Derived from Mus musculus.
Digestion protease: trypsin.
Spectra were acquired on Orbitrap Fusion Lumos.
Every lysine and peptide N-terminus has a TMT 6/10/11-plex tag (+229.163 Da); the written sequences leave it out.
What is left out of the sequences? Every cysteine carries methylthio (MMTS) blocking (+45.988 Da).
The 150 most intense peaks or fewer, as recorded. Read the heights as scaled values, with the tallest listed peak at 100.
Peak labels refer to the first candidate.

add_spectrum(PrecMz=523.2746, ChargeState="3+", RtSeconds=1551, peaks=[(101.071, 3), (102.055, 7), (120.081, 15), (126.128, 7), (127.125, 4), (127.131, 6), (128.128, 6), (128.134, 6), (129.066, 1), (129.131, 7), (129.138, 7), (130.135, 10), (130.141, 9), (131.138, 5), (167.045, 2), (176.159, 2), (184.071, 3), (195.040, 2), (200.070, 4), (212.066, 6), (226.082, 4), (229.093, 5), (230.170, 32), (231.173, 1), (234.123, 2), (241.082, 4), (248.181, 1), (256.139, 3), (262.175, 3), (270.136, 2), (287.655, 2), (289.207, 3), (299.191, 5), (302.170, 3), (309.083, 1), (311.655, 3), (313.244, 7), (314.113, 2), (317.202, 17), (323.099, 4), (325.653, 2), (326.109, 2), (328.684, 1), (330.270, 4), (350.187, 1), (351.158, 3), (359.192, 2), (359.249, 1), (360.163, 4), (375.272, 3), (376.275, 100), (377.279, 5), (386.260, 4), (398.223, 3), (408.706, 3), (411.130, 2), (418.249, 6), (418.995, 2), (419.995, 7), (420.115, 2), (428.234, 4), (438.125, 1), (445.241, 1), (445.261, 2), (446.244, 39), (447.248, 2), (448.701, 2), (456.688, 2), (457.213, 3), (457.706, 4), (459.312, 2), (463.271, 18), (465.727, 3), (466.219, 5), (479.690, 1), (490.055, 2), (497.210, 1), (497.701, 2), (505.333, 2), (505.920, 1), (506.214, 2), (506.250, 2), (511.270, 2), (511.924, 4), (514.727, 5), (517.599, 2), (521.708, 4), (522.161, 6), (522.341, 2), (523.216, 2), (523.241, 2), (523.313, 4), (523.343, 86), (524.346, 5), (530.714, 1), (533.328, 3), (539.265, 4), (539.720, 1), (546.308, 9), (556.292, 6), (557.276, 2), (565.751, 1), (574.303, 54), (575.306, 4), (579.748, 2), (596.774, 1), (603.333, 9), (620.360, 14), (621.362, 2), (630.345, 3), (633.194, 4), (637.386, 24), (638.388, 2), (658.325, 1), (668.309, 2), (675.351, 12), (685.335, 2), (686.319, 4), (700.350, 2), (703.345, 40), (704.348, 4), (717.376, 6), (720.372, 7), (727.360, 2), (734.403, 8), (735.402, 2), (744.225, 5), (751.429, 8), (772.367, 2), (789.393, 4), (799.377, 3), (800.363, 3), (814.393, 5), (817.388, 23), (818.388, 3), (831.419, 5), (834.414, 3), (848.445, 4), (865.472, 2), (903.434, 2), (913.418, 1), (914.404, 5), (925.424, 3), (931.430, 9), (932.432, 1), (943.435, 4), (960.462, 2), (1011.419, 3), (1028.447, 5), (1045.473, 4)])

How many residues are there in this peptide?
9 residues.

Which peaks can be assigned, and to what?
376.28	y1 +K
262.18	y2++ +F
637.39	y3 +N
751.43	y4 +N
865.47	y5 +N
317.20	b1 +S
446.24	b2 +E
574.30	b3 +Q
703.35	b4 +E
817.39	b5 +N
931.43	b6 +N
1045.47	b7 +N
359.25	y1-NH3
505.33	y2-H2O
620.36	y3-NH3
734.40	y4-NH3
848.45	y5-NH3
428.23	b2-H2O
556.29	b3-H2O
557.28	b3-NH3
685.34	b4-H2O
686.32	b4-NH3
799.38	b5-H2O
800.36	b5-NH3
913.42	b6-H2O
914.40	b6-NH3
1028.45	b7-NH3
289.21	a1
418.25	a2
546.31	a3
675.35	a4
789.39	a5
903.43	a6
517.60	precursor-NH3+++
229.09	int NN
101.07	imm(Q)
102.06	imm(E)
120.08	imm(F)
230.17	cleaved tag
126.13	tag reporter
127.13	tag reporter
127.13	tag reporter
128.13	tag reporter
128.13	tag reporter
129.13	tag reporter
129.14	tag reporter
130.14	tag reporter
130.14	tag reporter
131.14	tag reporter
231.17	cleaved tag isotope
377.28	y1 isotope
447.25	b2 isotope
575.31	b3 isotope
621.36	y3-NH3 isotope
638.39	y3 isotope
704.35	b4 isotope
735.40	y4-NH3 isotope
818.39	b5 isotope
932.43	b6 isotope

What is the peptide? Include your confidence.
{"SEQENNNFK": "99%"}

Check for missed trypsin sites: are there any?
None present.

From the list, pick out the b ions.
b1, b2, b3, b4, b5, b6 and b7.

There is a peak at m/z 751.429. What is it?
Peak m/z 751.429 -> y4: the last 4 residues (NNFK), charge 1+.

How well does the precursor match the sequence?
Theory gives m/z 523.2754; the error is then -1.5 ppm.